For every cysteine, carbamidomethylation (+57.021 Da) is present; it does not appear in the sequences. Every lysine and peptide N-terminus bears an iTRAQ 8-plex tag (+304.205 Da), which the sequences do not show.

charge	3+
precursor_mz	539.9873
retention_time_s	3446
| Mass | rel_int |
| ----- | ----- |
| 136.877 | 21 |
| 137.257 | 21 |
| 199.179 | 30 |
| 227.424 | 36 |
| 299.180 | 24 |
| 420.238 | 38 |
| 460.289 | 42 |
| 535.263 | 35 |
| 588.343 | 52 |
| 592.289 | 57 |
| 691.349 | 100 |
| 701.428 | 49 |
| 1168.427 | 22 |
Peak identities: {"y4": 460.289, "y5 +Q": 588.343, "y6 +L": 701.428, "b1 +N(+0.98)": 420.238, "b2 +D": 535.263, "b3 +G": 592.289, "b4 +V": 691.349}
Candidates:
  N(+0.98)DGVLLLQALTR - 99%
Modifications: deamidation on N1
Chemical formula: C64[13C]7H124N19[15N]O22
Error: -0.2 ppm
Bonds covered: 7 of 11
Neutral mass: 1616.940 Da

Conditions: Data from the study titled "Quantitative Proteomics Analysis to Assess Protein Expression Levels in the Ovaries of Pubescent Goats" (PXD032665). Organism: Capra hircus. Enzyme used for proteolysis: trypsin. The measurements were made on Q Exactive HF.